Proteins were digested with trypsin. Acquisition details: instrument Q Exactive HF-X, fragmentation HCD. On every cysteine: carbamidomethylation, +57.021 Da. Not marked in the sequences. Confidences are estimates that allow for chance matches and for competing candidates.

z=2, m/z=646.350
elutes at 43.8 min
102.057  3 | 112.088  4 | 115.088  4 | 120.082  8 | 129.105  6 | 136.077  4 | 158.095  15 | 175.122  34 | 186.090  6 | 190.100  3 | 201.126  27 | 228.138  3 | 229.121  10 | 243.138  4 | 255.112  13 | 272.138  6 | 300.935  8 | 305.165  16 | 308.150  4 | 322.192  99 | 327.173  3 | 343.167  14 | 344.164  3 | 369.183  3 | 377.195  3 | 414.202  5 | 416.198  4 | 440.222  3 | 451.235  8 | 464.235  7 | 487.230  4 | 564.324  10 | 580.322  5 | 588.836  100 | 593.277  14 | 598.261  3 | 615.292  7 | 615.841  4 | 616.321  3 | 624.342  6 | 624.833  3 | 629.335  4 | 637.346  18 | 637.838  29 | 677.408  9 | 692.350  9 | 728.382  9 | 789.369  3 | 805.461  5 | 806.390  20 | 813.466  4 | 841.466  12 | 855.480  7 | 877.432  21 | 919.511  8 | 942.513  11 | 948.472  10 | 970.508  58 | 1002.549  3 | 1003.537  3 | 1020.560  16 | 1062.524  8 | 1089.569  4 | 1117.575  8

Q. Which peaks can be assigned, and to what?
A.
- y1, 175.12
- y2, 322.19
- y3, 451.24
- y4, 564.32
- y5, 677.41
- y6, 805.46
- y7, 919.51
- y8, 1020.56
- y9++, 588.84
- b2, 272.14
- b4, 487.23
- b5, 615.29
- b5++, 308.15
- b6, 728.38
- b7, 841.47
- b8, 970.51
- b9, 1117.58
- y1-NH3, 158.10
- y2-NH3, 305.17
- y8-H2O, 1002.55
- y8-NH3, 1003.54
- y9-NH3++, 580.32
- b2-NH3, 255.11
- b5-NH3, 598.26
- a7, 813.47
- a8, 942.51
- parent-H2O++, 637.35
- parent-NH3++, 637.84
- int LE, 243.14
- Imm-E, 102.06
- Imm-R-NH3, 112.09
- Imm-F, 120.08

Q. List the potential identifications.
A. DRTNQLLEFR
Conf.: almost certain
Other candidates: -

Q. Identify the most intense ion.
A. The peak at m/z 588.836 comes from y9++, that is, the last 9 residues (RTNQLLEFR), charge 2+.

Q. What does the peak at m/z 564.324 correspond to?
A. m/z: 564.324 | Ion: y4 | Description: the last 4 residues (LEFR), charge 1+